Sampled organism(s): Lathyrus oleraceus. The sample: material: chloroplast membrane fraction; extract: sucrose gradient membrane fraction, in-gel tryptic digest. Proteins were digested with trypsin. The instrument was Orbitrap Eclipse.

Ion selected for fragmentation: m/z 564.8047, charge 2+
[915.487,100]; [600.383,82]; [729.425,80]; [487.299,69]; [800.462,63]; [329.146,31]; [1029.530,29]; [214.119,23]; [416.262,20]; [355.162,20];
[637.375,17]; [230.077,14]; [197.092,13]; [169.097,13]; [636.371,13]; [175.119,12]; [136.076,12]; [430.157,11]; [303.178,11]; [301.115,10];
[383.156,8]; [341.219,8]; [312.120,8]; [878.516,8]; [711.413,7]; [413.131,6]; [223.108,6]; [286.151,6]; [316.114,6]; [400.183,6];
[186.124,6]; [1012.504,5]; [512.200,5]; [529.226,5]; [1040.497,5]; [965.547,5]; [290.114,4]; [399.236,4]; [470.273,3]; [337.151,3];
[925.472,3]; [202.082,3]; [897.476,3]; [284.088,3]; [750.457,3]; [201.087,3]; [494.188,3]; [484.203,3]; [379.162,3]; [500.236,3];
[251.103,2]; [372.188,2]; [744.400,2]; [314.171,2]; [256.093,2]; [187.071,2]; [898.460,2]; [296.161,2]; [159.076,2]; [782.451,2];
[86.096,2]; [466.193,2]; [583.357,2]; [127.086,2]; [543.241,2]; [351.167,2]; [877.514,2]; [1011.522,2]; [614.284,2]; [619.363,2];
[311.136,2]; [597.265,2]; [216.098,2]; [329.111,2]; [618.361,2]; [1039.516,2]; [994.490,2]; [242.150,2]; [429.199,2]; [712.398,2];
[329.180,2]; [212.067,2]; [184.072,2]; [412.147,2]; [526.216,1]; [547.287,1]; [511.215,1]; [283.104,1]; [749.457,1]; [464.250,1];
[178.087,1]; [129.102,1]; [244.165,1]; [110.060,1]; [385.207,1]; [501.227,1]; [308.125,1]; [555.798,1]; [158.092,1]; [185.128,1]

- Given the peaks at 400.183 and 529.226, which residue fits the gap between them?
  The residue matching the gap of 129.043 is glutamate (E), residue mass 129.043.

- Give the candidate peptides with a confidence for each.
  VNDAEIALQR
Match probability: 0.99

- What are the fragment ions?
  y1 +R at 175.12, y2 +Q at 303.18, y3 +L at 416.26, y4 +A at 487.30, y5 +I at 600.38, y6 +E at 729.43, y7 +A at 800.46, y8 +D at 915.49, y9 +N at 1029.53, b2 +VN at 214.12, b3 +D at 329.15, b4 +A at 400.18, b5 +E at 529.23, y1-NH3 at 158.09, y2-NH3 at 286.15, y3-NH3 at 399.24, y4-NH3 at 470.27, y5-NH3 at 583.36, y6-H2O at 711.41, y6-NH3 at 712.40, y7-H2O at 782.45, y8-H2O at 897.48, y8-NH3 at 898.46, y9-H2O at 1011.52, y9-NH3 at 1012.50, b2-NH3 at 197.09, b3-H2O at 311.14, b3-NH3 at 312.12, b4-NH3 at 383.16, b5-H2O at 511.22, b5-NH3 at 512.20, a2 at 186.12, a4 at 372.19, a5 at 501.23, precursor-H2O(2+) at 555.80, internal DA-CO at 159.08, internal IA at 185.13, internal DA at 187.07, internal AE at 201.09, internal ND-CO at 202.08, internal ND at 230.08, internal LQ at 242.15, internal AEI-H2O at 296.16, internal NDA at 301.12, internal AEI at 314.17, internal DAE at 316.11, internal AEIA at 385.21, internal DAEI at 429.20, internal NDAE at 430.16, immonium L/I at 86.10
Likely co-fragmented peptide: YSGALPPTPPK (2+), giving y2 at 244.17, b2 at 251.10, b3 at 308.13, y3 at 341.22, b4 at 379.16, y6 at 636.37, y7 at 749.46, y9 at 877.51